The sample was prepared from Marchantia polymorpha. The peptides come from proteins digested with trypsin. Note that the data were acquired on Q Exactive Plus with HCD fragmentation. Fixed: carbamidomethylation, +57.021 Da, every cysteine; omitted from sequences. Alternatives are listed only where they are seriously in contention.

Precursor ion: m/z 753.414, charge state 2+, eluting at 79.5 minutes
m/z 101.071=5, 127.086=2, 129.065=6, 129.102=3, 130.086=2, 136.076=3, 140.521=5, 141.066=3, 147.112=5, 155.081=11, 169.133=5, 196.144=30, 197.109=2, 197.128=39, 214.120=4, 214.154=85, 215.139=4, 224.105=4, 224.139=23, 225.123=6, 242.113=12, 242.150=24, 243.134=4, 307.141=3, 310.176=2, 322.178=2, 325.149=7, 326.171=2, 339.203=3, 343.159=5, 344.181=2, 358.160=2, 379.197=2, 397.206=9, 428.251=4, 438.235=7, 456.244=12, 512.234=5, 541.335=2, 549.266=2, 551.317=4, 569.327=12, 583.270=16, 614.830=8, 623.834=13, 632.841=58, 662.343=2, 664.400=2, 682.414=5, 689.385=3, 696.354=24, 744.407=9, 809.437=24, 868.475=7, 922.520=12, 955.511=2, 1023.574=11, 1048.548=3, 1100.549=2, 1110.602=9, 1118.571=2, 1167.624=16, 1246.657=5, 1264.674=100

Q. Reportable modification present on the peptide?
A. No modification to report.

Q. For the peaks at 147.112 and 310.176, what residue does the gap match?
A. The gap equals 163.064 and corresponds to tyrosine (Y), which has a residue mass of 163.063.

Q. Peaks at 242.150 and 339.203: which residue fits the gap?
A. The spacing comes out at 97.053. That corresponds to proline (P), residue mass 97.053.

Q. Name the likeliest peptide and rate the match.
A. QLPGSTLIIADSYK
Assignment confidence: almost certain

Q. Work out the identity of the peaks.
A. 101.071 is a1, 127.086 is internal PG-CO, 129.102 is y1-H2O, 130.086 is y1-NH3, 136.076 is immonium Y, 147.112 is y1, 155.081 is internal PG, 197.128 is internal TL-H2O, 214.154 is a2, 215.139 is internal TL, 224.139 is b2-H2O, 225.123 is b2-NH3, 242.113 is internal PGS, 242.150 is b2, 310.176 is y2, 322.178 is b3-NH3, 339.203 is b3, 343.159 is internal PGST, 379.197 is b4-NH3, 397.206 is y3, 456.244 is internal PGSTL, 512.234 is y4, 569.327 is internal PGSTLI, 583.270 is y5, 623.834 is y12-H2O²⁺, 632.841 is y12²⁺, 689.385 is y13²⁺, 696.354 is y6, 744.407 is parent-H2O²⁺, 809.437 is y7, 922.520 is y8, 1023.574 is y9, 1110.602 is y10, 1167.624 is y11, 1246.657 is y12-H2O, 1264.674 is y12